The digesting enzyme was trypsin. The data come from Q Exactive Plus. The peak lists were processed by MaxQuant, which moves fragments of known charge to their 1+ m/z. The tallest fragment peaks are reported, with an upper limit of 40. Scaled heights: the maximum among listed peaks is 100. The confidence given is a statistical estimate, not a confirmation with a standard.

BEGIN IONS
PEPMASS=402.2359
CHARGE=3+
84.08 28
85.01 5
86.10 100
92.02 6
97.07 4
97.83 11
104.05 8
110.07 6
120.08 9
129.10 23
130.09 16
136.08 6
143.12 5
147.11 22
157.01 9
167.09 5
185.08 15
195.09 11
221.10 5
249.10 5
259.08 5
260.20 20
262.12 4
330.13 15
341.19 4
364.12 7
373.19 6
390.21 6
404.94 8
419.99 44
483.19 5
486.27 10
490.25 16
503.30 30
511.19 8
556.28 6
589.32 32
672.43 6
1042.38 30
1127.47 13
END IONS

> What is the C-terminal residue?
Lysine (K)

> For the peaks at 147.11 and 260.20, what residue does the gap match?
The interval measures 113.09 and matches leucine or isoleucine (L/I), residue mass 113.08.

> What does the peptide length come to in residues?
Residue count: 10.

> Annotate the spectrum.
imm. L/I 86.10; y5 589.32; b4 503.30; imm. K-NH3 84.08; y1-H2O 129.10; y1 147.11; y2 260.20; y1-NH3 130.09; y4 490.25; internal-VDD 330.13; b4-NH3 486.27; imm. F 120.08; b3-NH3 373.19; b3 390.21; internal-FN 262.12

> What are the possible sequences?
KFNLLVDDLK
Confidence: 0.99

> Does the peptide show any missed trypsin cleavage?
Missed cleavage count: 1; located after K1.

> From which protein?
Peptidoglycan hydrolase (SAMN05444388_11381, A0A1M5UBY8), residues 270 to 279 (shared; other genes: 1).

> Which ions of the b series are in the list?
b3 and b4.